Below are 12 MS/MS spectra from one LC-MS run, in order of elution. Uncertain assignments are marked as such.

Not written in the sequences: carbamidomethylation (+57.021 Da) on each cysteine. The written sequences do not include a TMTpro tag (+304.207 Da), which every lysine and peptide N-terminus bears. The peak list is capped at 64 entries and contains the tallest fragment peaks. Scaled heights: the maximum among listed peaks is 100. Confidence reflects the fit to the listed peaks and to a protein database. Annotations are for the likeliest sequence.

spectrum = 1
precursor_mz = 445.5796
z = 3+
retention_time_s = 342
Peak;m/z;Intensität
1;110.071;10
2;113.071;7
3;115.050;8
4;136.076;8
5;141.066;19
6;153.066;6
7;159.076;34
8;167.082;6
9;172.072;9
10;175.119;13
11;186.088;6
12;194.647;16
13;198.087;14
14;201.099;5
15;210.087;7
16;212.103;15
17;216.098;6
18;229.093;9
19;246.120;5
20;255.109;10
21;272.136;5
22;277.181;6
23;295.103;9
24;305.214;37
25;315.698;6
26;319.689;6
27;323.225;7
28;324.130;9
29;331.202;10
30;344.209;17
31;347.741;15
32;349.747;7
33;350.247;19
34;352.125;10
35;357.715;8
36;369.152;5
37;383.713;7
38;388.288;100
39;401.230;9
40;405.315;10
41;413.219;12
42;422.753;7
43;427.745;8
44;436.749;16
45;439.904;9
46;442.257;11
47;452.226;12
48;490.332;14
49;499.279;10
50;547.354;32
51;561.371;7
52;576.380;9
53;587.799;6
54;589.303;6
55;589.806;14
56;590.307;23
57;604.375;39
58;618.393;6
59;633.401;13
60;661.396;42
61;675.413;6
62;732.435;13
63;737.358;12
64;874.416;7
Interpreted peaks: 175.119 (y1+ +R); 452.226 (y3+ +NY); 737.358 (y6+ +GLD); 874.416 (y7+ +H); 442.257 (b5++); 499.279 (b6++ +N); 319.689 (b3-NH3++); 439.904 (parent-NH3+++); 110.071 (immonium H); 136.076 (immonium Y); 305.214 (intact tag)
Interpretation: RHGLDNYR, probability 90%
Calculated monoisotopic mass: 1333.7176 Da
Backbone bonds with an ion: 5 of 7

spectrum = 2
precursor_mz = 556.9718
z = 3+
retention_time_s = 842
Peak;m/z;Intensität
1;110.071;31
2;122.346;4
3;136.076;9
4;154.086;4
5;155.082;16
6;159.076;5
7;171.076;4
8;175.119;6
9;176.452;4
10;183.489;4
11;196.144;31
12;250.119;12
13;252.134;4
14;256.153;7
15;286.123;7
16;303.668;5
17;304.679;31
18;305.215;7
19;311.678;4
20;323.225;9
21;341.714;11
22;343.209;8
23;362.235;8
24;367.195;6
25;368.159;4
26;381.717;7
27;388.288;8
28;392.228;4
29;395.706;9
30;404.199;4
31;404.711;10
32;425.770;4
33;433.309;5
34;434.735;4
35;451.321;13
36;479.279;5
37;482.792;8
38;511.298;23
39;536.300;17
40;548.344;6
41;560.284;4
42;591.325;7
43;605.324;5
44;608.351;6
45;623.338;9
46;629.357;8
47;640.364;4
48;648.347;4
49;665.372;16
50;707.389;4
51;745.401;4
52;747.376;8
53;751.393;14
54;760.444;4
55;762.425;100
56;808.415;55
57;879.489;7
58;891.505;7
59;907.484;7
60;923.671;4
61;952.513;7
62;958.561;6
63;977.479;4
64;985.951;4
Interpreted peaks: 175.119 (y1+ +R); 343.209 (y3+ +PA); 511.298 (y5+ +PA); 256.153 (y5++); 608.351 (y6+ +P); 304.679 (y6++); 665.372 (y7+ +G); 762.425 (y8+ +P); 381.717 (y8++); 479.279 (b2+ +SS); 536.300 (b3+ +G); 623.338 (b4+ +S); 751.393 (b5+ +Q); 808.415 (b6+ +G); 907.484 (b7+ +V); 591.325 (y6-NH3+); 648.347 (y7-NH3+); 745.401 (y8-NH3+); 605.324 (b4-H2O+); 879.489 (a7+); 155.082 (internal-PG); 252.134 (internal-PGP); 305.215 (intact tag)
Interpretation: SSGSQGVPGPPAPAR, probability 99%
Calculated monoisotopic mass: 1667.8916 Da
Backbone bonds with an ion: 11 of 14

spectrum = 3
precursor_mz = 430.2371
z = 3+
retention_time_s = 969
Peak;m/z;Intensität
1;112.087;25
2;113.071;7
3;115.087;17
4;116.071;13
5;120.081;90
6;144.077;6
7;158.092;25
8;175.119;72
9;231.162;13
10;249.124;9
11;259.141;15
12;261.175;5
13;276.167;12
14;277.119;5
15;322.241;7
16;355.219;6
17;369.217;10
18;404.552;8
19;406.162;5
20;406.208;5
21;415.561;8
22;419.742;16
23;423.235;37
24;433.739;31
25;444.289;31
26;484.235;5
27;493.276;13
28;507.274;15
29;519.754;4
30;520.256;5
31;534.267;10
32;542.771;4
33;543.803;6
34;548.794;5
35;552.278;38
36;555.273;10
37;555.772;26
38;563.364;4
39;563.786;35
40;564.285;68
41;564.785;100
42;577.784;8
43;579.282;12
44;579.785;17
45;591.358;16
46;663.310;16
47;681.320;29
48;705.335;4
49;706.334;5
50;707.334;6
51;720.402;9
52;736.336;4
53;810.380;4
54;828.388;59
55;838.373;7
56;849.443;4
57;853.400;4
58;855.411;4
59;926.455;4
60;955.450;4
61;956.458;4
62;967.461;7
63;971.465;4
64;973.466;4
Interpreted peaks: 175.119 (y1+ +R); 276.167 (y2+ +T); 423.235 (y3+ +F); 552.278 (y4+ +E); 681.320 (y5+ +E); 828.388 (y6+ +F); 231.162 (b1++ +R); 369.217 (b3++ +FE); 433.739 (b4++ +E); 507.274 (b5++ +F); 158.092 (y1-NH3+); 259.141 (y2-NH3+); 406.208 (y3-NH3+); 534.267 (y4-H2O+); 663.310 (y5-H2O+); 810.380 (y6-H2O+); 591.358 (b2-NH3+); 720.402 (b3-NH3+); 849.443 (b4-NH3+); 548.794 (b6-H2O++); 249.124 (internal-FT); 277.119 (internal-FE); 406.162 (internal-FEE); 112.087 (immonium R-NH3); 120.081 (immonium F)
Interpretation: RFEEFTR, probability 99%
Calculated monoisotopic mass: 1287.6896 Da
Backbone bonds with an ion: 6 of 6

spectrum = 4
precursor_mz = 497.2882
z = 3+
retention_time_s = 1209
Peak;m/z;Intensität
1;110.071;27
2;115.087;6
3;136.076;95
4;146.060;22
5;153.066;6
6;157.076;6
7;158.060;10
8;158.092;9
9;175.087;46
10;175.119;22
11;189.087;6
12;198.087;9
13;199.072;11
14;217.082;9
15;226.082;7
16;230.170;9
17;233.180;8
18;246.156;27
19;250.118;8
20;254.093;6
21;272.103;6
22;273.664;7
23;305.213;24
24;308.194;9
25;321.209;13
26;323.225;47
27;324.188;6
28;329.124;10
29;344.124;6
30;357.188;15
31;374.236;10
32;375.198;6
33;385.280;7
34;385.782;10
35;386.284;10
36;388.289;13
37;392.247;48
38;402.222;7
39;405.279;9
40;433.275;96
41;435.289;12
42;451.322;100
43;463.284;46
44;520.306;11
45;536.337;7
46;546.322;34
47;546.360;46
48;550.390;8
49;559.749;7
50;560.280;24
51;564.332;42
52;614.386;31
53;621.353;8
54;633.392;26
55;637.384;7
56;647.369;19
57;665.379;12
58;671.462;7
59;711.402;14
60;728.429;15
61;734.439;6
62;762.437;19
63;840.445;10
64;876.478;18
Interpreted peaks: 451.322 (y1+ +K); 614.386 (y2+ +Y); 728.429 (y3+ +N); 433.275 (b1+ +Q); 546.360 (b2+ +L); 633.392 (b3+ +S); 762.437 (b4+ +E); 876.478 (b5+ +N); 711.402 (y3-NH3+); 840.445 (y4-NH3+); 405.279 (a1+); 734.439 (a4+); 136.076 (immonium Y); 305.213 (intact tag)
Interpretation: QLSENYK, probability 99%
Calculated monoisotopic mass: 1488.8433 Da
Backbone bonds with an ion: 6 of 6

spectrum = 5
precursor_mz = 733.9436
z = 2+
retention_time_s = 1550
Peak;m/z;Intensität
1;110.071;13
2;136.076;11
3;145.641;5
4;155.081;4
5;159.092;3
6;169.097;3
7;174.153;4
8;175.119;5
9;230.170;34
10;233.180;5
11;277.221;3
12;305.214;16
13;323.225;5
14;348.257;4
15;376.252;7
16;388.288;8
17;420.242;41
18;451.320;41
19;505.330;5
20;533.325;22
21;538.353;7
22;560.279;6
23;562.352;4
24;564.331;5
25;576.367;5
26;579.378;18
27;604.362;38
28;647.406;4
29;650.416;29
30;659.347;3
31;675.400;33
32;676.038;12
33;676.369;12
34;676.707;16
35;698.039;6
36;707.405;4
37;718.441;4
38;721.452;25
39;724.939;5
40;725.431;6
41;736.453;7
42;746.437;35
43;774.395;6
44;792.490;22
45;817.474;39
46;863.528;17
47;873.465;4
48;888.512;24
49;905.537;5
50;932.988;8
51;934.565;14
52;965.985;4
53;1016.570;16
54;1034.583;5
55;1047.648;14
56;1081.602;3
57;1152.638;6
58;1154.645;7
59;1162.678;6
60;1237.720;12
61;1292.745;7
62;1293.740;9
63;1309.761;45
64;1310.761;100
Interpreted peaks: 451.320 (y1+ +K); 579.378 (y2+ +Q); 650.416 (y3+ +A); 721.452 (y4+ +A); 792.490 (y5+ +A); 863.528 (y6+ +A); 934.565 (y7+ +A); 1047.648 (y8+ +L); 420.242 (b1+ +D); 533.325 (b2+ +L); 604.362 (b3+ +A); 675.400 (b4+ +A); 746.437 (b5+ +A); 817.474 (b6+ +A); 888.512 (b7+ +A); 1016.570 (b8+ +Q); 562.352 (y2-NH3+); 505.330 (a2+); 576.367 (a3+); 647.406 (a4+); 718.441 (a5+); 724.939 (parent-H2O++); 725.431 (parent-NH3++); 305.214 (intact tag)
Interpretation: DLAAAAAQK, probability 99%
Calculated monoisotopic mass: 1465.8750 Da
Backbone bonds with an ion: 8 of 8

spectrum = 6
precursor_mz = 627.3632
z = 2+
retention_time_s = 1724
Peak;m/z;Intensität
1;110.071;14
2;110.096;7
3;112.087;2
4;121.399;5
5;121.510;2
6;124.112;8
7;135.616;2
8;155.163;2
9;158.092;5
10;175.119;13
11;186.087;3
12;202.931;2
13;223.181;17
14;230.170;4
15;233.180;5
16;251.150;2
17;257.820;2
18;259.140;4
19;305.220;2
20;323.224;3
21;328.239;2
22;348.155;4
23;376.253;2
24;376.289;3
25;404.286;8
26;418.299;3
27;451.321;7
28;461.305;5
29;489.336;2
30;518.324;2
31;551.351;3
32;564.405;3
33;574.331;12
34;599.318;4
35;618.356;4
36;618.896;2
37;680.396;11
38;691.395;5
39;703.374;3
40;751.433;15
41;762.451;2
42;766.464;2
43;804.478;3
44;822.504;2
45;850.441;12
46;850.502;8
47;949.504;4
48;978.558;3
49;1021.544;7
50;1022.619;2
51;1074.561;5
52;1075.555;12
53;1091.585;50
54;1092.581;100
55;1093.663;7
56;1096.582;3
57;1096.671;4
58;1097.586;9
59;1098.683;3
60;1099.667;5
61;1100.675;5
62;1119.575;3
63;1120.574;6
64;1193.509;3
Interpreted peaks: 175.119 (y1+ +R); 574.331 (y5+); 703.374 (y6+ +E); 850.441 (y7+ +F); 404.286 (b1+ +V); 551.351 (b2+ +F); 680.396 (b3+ +E); 751.433 (b4+ +A); 850.502 (b5+ +V); 978.558 (b6+ +Q); 158.092 (y1-NH3+); 259.140 (y2-NH3+); 376.289 (a1+); 822.504 (a5+); 618.356 (parent-H2O++); 348.155 (internal-FEA); 112.087 (immonium R-NH3)
Interpretation: VFEAVQTR, probability 99%
Calculated monoisotopic mass: 1252.7100 Da
Backbone bonds with an ion: 7 of 7

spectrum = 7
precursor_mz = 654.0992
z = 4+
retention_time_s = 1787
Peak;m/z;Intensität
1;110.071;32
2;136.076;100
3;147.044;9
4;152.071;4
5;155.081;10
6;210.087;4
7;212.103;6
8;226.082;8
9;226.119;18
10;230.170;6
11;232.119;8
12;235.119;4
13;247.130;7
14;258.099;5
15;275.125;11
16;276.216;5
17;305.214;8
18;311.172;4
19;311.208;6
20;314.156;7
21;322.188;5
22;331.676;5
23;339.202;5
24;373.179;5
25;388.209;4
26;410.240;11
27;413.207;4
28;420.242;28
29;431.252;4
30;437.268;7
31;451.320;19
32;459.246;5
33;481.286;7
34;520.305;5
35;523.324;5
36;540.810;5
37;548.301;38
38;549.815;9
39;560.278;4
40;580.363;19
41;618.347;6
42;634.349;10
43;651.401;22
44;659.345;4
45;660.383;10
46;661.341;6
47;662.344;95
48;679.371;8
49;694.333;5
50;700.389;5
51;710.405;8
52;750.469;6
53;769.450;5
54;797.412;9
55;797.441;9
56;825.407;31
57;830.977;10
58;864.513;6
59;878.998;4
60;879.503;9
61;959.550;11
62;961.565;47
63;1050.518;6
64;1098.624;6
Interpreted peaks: none
Interpretation: none found

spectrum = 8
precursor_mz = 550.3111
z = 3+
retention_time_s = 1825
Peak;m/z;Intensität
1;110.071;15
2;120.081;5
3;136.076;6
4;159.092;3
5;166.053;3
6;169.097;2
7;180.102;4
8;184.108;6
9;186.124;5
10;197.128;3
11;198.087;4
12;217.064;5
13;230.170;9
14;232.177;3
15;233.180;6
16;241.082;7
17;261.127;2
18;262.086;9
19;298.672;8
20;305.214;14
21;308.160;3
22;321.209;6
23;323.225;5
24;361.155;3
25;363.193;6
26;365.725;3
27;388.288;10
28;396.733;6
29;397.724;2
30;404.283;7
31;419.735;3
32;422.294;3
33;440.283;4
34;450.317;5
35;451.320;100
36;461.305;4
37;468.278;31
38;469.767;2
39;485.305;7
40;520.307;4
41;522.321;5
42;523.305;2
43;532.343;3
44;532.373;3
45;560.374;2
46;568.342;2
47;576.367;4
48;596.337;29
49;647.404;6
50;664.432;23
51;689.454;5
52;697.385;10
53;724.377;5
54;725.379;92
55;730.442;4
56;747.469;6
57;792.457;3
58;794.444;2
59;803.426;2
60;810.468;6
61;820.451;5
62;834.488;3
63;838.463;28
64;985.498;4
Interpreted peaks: 451.320 (y1+ +K); 664.432 (y3+ +NV); 468.278 (b1+ +Y); 596.337 (b2+ +Q); 725.379 (b3+ +E); 838.463 (b4+ +L); 985.498 (b5+ +M[Oxidation]); 647.404 (y3-NH3+); 747.469 (y4-CH4SO+); 794.444 (y4-NH3+); 397.724 (y4-NH3++); 820.451 (b4-H2O+); 440.283 (a1+); 568.342 (a2+); 697.385 (a3+); 810.468 (a4+); 261.127 (internal-LM[Oxidation]); 262.086 (internal-M[Oxidation]N); 361.155 (internal-M[Oxidation]NV); 136.076 (immonium Y); 305.214 (intact tag)
Interpretation: YQELM[Oxidation]NVK, probability 99%
Calculated monoisotopic mass: 1647.9151 Da
Backbone bonds with an ion: 6 of 7

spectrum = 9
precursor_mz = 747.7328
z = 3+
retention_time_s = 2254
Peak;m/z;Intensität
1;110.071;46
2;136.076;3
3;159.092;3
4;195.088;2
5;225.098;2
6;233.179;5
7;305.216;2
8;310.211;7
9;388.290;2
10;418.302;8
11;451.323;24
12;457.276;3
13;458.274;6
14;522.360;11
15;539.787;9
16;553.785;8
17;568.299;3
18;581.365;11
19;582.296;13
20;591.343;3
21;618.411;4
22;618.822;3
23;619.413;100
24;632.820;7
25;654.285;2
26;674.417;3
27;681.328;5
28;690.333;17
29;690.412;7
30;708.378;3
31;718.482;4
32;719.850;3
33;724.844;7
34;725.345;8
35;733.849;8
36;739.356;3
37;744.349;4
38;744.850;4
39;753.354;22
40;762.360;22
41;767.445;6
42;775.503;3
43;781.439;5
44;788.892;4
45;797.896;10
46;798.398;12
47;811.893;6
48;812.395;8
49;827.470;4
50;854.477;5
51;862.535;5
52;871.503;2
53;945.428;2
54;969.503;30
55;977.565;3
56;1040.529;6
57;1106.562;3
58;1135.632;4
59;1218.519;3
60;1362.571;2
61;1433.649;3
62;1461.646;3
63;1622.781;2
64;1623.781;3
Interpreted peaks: 451.323 (y1+ +K); 522.360 (y2+ +A); 619.413 (y3+ +P); 310.211 (y3++); 718.482 (y4+ +V); 775.503 (y5+ +G); 862.535 (y6+ +S); 977.565 (y7+ +D); 1135.632 (y9+ +GT); 418.302 (b1+ +L); 581.365 (b2+ +Y); 767.445 (b3+ +W); 854.477 (b4+ +S); 969.503 (b5+ +D); 1106.562 (b6+ +H); 553.785 (b6++); 582.296 (b7++ +G); 632.820 (b8++ +T); 690.333 (b9++ +D); 733.849 (b10++ +S); 762.360 (b11++ +G); 1622.781 (b12+ +V); 811.893 (b12++); 681.328 (b9-H2O++); 724.844 (b10-H2O++); 753.354 (b11-H2O++); 195.088 (internal-HG); 110.071 (immonium H); 136.076 (immonium Y); 159.092 (immonium W); 305.216 (intact tag); 725.345 (b10-H2O++ iso1); 812.395 (b12++ iso1); 1623.781 (b12+ iso1)
Interpretation: LYWSDHGTDSGVPAK, probability 99%
Calculated monoisotopic mass: 2240.1723 Da
Backbone bonds with an ion: 14 of 14

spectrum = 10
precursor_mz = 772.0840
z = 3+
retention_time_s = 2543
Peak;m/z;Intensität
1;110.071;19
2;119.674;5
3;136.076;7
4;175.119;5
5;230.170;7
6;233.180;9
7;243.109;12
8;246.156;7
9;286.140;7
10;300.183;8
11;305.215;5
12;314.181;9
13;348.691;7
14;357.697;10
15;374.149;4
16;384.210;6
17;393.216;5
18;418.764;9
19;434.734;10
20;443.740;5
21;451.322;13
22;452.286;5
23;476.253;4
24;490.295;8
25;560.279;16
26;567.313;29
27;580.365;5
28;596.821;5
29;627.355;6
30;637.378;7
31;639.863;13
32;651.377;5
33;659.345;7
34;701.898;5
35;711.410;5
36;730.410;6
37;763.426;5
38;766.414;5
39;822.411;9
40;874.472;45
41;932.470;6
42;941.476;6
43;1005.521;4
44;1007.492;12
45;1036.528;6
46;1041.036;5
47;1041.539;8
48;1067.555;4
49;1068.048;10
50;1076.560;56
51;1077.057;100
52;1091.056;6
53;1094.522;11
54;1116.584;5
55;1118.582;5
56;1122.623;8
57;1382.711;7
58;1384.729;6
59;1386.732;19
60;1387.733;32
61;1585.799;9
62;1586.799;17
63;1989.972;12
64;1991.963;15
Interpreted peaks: 451.322 (y1+ +K); 580.365 (y2+ +E); 1122.623 (y7+); 639.863 (y8++ +R); 874.472 (y13++); 452.286 (b1+ +F); 567.313 (b2+ +D); 1036.528 (b7+); 596.821 (b8++ +R); 932.470 (b14++); 766.414 (parent-NH3+++); 305.215 (intact tag)
Interpretation: FDGPISDRPMSNLEK, probability 75%

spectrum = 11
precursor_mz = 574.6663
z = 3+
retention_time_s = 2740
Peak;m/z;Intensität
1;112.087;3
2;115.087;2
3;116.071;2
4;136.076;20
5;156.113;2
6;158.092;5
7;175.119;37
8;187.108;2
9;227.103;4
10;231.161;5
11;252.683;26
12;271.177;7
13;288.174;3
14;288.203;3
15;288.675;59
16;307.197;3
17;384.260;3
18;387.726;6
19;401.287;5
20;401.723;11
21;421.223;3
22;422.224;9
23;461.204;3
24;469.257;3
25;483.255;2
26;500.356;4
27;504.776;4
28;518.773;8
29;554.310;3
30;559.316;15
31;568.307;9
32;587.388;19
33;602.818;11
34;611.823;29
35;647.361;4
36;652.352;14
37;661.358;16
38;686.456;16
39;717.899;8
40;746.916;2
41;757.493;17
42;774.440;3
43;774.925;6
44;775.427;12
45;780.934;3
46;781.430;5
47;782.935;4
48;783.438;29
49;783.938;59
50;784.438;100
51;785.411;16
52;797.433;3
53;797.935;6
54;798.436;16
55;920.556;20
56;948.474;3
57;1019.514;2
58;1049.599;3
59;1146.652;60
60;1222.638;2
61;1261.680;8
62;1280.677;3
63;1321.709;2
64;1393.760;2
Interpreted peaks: none
Interpretation: no peptide assigned

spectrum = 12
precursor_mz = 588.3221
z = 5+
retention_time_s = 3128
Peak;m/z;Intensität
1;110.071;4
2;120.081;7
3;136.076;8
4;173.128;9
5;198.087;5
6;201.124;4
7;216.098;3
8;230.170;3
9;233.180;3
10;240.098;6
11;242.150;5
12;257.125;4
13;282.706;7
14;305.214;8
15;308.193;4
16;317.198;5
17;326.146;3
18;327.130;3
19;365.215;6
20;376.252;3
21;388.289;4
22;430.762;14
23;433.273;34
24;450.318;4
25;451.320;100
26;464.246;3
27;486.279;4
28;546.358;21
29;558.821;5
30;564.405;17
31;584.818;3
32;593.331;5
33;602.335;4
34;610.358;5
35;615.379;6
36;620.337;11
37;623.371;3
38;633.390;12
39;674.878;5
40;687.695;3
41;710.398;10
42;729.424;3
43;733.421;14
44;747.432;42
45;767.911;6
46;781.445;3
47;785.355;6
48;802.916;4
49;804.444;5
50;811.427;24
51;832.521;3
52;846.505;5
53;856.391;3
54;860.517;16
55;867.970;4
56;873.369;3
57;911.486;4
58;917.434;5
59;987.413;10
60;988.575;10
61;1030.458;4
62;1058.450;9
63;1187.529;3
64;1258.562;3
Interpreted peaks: 451.320 (y1+ +K); 564.405 (y2+ +L); 282.706 (y2++); 610.358 (y8++); 674.878 (y9++ +E); 710.398 (y10++ +A); 767.911 (y11++ +D); 811.427 (y12++ +S); 867.970 (y13++ +I); 911.486 (y14++ +S); 433.273 (b1+ +Q); 546.358 (b2+ +I); 633.390 (b3+ +S); 747.432 (b4+ +N); 860.517 (b5+ +L); 988.575 (b6+ +Q); 430.762 (y5-H2O++); 802.916 (y12-NH3++); 615.379 (b3-H2O+); 729.424 (b4-H2O+); 832.521 (a5+); 173.128 (internal-IS-CO); 198.087 (internal-QS-H2O); 201.124 (internal-IS); 216.098 (internal-QS); 242.150 (internal-LQ); 257.125 (internal-QQ); 305.214 (intact tag)
Interpretation: QISNLQQSISDAEQRGENALK, probability 99%
Calculated monoisotopic mass: 2936.5813 Da
Backbone bonds with an ion: 15 of 20

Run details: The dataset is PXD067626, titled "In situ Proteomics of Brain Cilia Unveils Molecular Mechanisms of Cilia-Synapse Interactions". The sample originates from Mus musculus. Sample conditions: extract: streptavidin-enriched biotinylated proteins; fraction: fraction 5. Protease used: trypsin. Spectra were acquired by HCD fragmentation.